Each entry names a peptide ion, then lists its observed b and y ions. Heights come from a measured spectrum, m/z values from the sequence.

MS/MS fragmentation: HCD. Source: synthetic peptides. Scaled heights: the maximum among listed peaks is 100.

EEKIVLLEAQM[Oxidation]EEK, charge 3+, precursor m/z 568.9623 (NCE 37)
147.1128,29 (y1)
276.1554,28 (y2)
340.6496,3 (y5²⁺)
356.7156,3 (b6²⁺)
376.1682,4 (y6²⁺)
387.1874,54 (b3)
405.1980,22 (y3)
500.2715,54 (b4)
552.2334,58 (y4)
599.3399,45 (b5)
680.2920,27 (y5)
712.4240,58 (b6)
751.3291,100 (y6)
825.5081,9 (b7)
880.3717,74 (y7)
993.4557,21 (y8)

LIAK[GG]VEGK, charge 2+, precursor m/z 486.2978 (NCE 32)
147.1128,17 (y1)
204.1343,13 (y2)
227.1754,12 (b2)
333.1768,8 (y3)
373.2138,4 (y6²⁺)
413.2451,6 (b7²⁺)
429.7558,3 (y7²⁺)
432.2453,17 (y4)
674.3832,13 (y5)
745.4203,100 (y6)
858.5043,16 (y7)

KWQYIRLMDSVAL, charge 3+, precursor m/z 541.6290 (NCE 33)
132.1019,100 (y1)
203.1390,55 (y2)
315.1815,4 (b2)
438.2480,2 (b6²⁺)
443.2401,4 (b3)
494.7900,2 (b7²⁺)
560.3102,5 (b8²⁺)
617.8237,23 (b9²⁺)
661.3397,56 (b10²⁺)
710.8739,20 (b11²⁺)
746.3925,9 (b12²⁺)
875.4886,1 (b6)
1234.6401,2 (b9)
1321.6721,3 (b10)

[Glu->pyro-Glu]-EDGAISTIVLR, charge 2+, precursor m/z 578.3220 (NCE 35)
175.1190,14 (y1)
227.0663,4 (b2)
284.0877,22 (b3)
288.2030,8 (y2)
355.1248,38 (b4)
387.2714,14 (y3)
468.2089,8 (b5)
500.3555,11 (y4)
555.2409,3 (b6)
601.4032,22 (y5)
688.4352,100 (y6)
801.5193,21 (y7)

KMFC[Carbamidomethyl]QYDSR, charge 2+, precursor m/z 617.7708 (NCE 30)
175.1190,7 (y1)
260.1427,8 (b2)
262.1510,100 (y2)
377.1779,5 (y3)
407.2112,6 (b3)
488.2031,5 (y7²⁺)
540.2413,9 (y4)
668.2998,14 (y5)
695.3004,2 (b5)
828.3305,33 (y6)
973.3906,35 (b7)
975.3989,93 (y7)
1106.4393,62 (y8)

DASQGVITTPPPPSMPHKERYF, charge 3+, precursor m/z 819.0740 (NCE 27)
187.0713,2 (b2)
274.1034,2 (b3)
402.1619,1 (b4)
459.1834,6 (b5)
558.2518,9 (b6)
646.3162,2 (y10²⁺)
671.3359,3 (b7)
694.8427,17 (y11²⁺)
743.3690,20 (y12²⁺)
772.3835,2 (b8)
791.8954,100 (y13²⁺)
842.4193,12 (y14²⁺)
892.9431,13 (y15²⁺)
949.4851,21 (y16²⁺)
976.4999,2 (y7)
999.0193,3 (y17²⁺)
1027.5300,7 (y18²⁺)
1388.6780,3 (y11)
1485.7307,1 (y12)

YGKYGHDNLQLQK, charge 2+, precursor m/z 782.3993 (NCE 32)
147.1128,56 (y1)
275.1714,62 (y2)
349.1870,25 (b3)
388.2554,69 (y3)
512.2504,62 (b4)
516.3140,56 (y4)
524.7460,19 (b9²⁺)
588.7753,88 (b10²⁺)
629.3981,12 (y5)
645.3173,62 (b11²⁺)
700.8677,62 (y12²⁺)
706.3307,31 (b6)
743.4410,25 (y6)
821.3577,25 (b7)
858.4680,75 (y7)
935.4006,19 (b8)
995.5269,31 (y8)
1048.4846,31 (b9)
1052.5483,81 (y9)
1176.5432,69 (b10)
1215.6117,100 (y10)
1289.6273,75 (b11)

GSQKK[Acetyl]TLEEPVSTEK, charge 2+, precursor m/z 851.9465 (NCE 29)
147.1128,10 (y1)
273.1194,13 (b3)
276.1554,10 (y2)
377.2031,10 (y3)
401.2143,6 (b4)
464.2351,33 (y4)
571.3198,55 (b5)
660.3563,78 (y6)
672.3675,23 (b6)
715.8905,35 (y12²⁺)
785.4516,9 (b7)
789.3989,29 (y7)
914.4942,13 (b8)
918.4415,36 (y8)
1031.5255,49 (y9)
1043.5367,33 (b9)
1132.5732,100 (y10)
1239.6580,8 (b11)
1302.6787,61 (y11)
1430.7737,9 (y12)

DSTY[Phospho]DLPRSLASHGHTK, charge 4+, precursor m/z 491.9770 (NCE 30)
147.1128,30 (y1)
203.0663,18 (b2)
248.1605,31 (y2)
290.1535,19 (y5²⁺)
333.6695,12 (y6²⁺)
385.2194,11 (y3)
397.5511,47 (y11³⁺)
435.2458,42 (y12³⁺)
442.2408,50 (y4)
473.5881,38 (y13³⁺)
554.5980,65 (y14³⁺)
579.2997,29 (y5)
588.2806,100 (y15³⁺)
595.8231,96 (y11²⁺)
652.3651,48 (y12²⁺)
666.3318,22 (y6)
709.8786,62 (y13²⁺)
737.3689,21 (y7)
831.3934,33 (y14²⁺)